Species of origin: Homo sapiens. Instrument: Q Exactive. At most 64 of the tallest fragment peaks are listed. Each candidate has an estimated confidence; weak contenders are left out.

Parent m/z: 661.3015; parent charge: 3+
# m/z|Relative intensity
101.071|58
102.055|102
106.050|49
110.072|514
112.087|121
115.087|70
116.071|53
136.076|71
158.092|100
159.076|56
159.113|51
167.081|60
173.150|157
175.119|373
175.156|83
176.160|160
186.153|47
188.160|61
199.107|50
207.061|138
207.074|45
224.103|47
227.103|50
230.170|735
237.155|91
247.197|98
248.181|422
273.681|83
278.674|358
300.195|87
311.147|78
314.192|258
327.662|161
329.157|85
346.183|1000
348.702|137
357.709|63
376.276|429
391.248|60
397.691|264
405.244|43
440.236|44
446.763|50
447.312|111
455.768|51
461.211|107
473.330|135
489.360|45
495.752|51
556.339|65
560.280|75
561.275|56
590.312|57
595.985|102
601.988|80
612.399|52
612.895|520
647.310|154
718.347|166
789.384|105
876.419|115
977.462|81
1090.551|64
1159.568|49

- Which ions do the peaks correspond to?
  m/z 175.119: y1
m/z 346.183: y3
m/z 461.211: y4
m/z 560.280: y5
m/z 647.310: y6
m/z 718.347: y7
m/z 789.384: y8
m/z 876.419: y9
m/z 977.462: y10
m/z 1090.551: y11
m/z 237.155: b2^2+
m/z 327.662: b3^2+
m/z 158.092: y1-NH3
m/z 329.157: y3-NH3
m/z 1159.568: y12-H3PO4
m/z 556.339: b3-H3PO4
m/z 278.674: b3-H3PO4^2+
m/z 314.192: b4-H3PO4^2+
m/z 397.691: b5-H3PO4^2+
m/z 112.087: R-NH3 immonium
m/z 230.170: cleaved tag
m/z 561.275: y5 isotope

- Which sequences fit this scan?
  (tmt)-SRT(ph)AS(ph)LTSAASVDGNR 0.85; (tmt)-S(ph)RTAS(ph)LTSAASVDGNR 0.10
Too few site-determining ions to place the modification firmly.

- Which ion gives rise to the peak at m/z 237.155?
  At m/z 237.155 the ion is b2^2+, which denotes the first 2 residues (SR), charge 2+.

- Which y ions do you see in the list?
  y1, y3, y4, y5, y6, y7, y8, y9, y10 and y11.

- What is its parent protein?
  Protein NDRG2 (NDRG2, Q9UN36), residues 328 to 343.